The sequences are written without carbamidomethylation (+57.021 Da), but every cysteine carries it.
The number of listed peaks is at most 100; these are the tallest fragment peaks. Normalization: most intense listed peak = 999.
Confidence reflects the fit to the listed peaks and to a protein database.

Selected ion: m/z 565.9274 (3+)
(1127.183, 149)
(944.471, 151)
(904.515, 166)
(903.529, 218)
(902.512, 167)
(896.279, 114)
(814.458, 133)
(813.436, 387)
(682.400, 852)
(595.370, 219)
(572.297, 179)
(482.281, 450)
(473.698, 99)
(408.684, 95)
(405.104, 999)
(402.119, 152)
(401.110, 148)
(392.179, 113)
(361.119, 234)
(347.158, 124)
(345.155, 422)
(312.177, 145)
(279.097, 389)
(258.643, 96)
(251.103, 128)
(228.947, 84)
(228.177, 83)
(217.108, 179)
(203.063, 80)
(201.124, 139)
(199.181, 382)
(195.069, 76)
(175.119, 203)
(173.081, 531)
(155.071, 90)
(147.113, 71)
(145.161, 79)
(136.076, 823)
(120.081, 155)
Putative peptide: YDLMNDMMSLGIHR
Match confidence: confident, 99%
Mods: none
Molecular formula: C71H114N20O22S3
Error: +1.5 ppm
Share of listed intensity explained: 45%
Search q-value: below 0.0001
Order not fixed by the main ion series: Y1-D2, M4-D6, G11-I12
Peak annotations:
* 175.119 = y(1)
* 312.177 = y(2)
* 482.281 = y(4)
* 595.370 = y(5)
* 682.400 = y(6)
* 813.436 = y(7)
* 944.471 = y(8)
* 279.097 = b(2)
* 392.179 = b(3)
* 251.103 = a(2)
* 201.124 = int. SL
* 361.119 = int. MND
* 136.076 = Y immonium

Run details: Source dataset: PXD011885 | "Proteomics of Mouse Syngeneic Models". Species: Mus musculus. Sample details: strain: CT26; tumor type: colorectal cancer; extract: membrane-enriched fraction. Proteolysis was carried out with trypsin. Instrument: Q Exactive, HCD.